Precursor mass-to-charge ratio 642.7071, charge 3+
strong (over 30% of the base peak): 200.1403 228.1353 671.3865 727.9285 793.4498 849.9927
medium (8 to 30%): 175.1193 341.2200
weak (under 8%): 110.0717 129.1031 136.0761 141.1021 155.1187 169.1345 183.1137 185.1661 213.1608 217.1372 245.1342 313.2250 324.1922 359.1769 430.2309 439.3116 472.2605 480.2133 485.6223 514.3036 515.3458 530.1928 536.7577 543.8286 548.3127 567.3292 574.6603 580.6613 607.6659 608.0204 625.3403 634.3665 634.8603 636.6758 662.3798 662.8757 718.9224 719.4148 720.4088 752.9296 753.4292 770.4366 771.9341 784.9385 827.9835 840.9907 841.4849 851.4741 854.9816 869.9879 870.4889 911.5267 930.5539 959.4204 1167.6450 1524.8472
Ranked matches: {"NILMIGPTGVGKTEIARR": "confident"}
Modified residues: none; Monoisotopic mass: 1925.0881 Da; Mass error: +5.9 ppm; Backbone bonds with an ion: 9 of 17; Protein: ATP-dependent protease ATPase subunit HslU (hslU, A0A8S0XZS8); Position in protein: 52-69
Ion assignments: y1 (175.1193), y4 (515.3458), y8 (930.5539), y10++ (543.8286), y13++ (671.3865), y14++ (727.9285), y15++ (793.4498), y16++ (849.9927), b2 (228.1353), b3 (341.2200), b4 (472.2605), b15 (1524.8472), y12-NH3++ (634.3665), y13-H2O++ (662.3798), y13-NH3++ (662.8757), y14-H2O++ (718.9224), y14-NH3++ (719.4148), y15-NH3++ (784.9385), y16-H2O++ (840.9907), y16-NH3++ (841.4849), b3-NH3 (324.1922), b5-H2O (567.3292), b6-NH3 (625.3403), a2 (200.1403), a3 (313.2250), int. LM-CO (217.1372), int. LM (245.1342)

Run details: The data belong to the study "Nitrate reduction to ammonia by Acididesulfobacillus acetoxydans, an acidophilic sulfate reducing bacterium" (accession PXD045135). Biological source: Acididesulfobacillus acetoxydans. Recorded for this sample: strain: DSM 29876; material: cells; medium: anoxic basal medium with glycerol and yeast extract; time: mid-exponential phase; treatment: sulfate as electron acceptor (20 mM sulfate). The proteins were cleaved with trypsin. Instrument: Orbitrap Exploris 480 (fragmentation by HCD).